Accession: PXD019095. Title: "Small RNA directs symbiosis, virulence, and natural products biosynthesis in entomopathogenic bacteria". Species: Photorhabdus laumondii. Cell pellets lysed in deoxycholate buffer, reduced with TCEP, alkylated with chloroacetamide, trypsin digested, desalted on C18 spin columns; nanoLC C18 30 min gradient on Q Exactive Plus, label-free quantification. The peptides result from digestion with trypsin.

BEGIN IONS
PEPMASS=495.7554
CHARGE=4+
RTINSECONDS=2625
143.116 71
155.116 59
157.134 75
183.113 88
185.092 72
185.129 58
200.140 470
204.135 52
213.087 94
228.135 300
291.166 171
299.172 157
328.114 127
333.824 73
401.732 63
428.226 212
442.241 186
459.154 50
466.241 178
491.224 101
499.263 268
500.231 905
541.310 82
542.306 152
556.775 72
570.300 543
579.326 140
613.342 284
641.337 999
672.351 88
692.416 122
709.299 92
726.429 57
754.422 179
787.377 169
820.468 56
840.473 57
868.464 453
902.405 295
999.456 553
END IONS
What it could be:
* RGIDGAALNIPDDMLHSGK (prob. 99%)
Formula: C83H138N26O28S
Precursor error: +1.5 ppm
Share of listed intensity explained: 91%
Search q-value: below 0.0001
Protein match: Nucleotide-binding protein plu3881 (plu3881, Q7N0K1)
Organism: Photorhabdus laumondii
Precursor neutral mass: 1978.992 Da
Order not shown by the fragments: R1-D4, G18-K19
Fragment assignments: 641.337: b7+ | 500.231: y9++ | 999.456: y9+ | 570.300: b6+ | 200.140: LN-CO internal | 868.464: b9+ | 228.135: LN internal | 902.405: y8+ | 613.342: a7+ | 499.263: b5+ | 428.226: y4+ | 442.241: b4+ | 754.422: b8+ | 291.166: y3+ | 787.377: y7+ | 299.172: ALN internal | 542.306: a6+ | 328.114: PDD internal | 491.224: y9-H2O++ | 213.087: PD internal | 709.299: PDDMLH internal | 672.351: y6+ | 541.310: y5+ | 157.134: AL-CO internal | 333.824: y9+++ | 185.092: PD-CO internal | 556.775: y10++ | 185.129: AL internal | 726.429: a8+ | 840.473: a9+ | 204.135: y2+ | 459.154: PDDM internal